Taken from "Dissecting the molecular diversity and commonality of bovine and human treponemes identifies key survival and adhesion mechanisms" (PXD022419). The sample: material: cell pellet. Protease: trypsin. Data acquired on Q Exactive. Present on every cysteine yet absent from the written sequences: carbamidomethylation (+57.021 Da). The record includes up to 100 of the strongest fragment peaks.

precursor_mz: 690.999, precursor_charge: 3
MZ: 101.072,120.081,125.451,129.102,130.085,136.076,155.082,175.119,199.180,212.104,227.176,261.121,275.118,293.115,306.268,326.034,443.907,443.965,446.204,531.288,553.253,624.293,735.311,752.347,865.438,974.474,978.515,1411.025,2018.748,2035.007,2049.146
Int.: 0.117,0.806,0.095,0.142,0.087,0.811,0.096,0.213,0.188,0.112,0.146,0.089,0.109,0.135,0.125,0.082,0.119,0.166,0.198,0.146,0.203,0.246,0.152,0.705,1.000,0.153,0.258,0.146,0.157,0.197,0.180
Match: TGECSPYANIILQAACRF
Certainty: highly likely, 90%
PTMs: only the fixed ones
Elemental formula: C89H139N25O28S2
Intensity explained: 65%
Bond coverage: 5 of 17
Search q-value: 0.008
Source protein: D-ribose pyranase (rbsD, A0AAE6IWC7)
Location: 113-130
Observed mass: 2069.975 Da
What each peak is: immonium Q 101.07, immonium F 120.08, immonium Y 136.08, internal II-CO 199.18, internal II 227.18, internal PY 261.12, internal PYAN 446.20, y4 553.25, y5 624.29, y6 752.35, y7 865.44, y8 978.52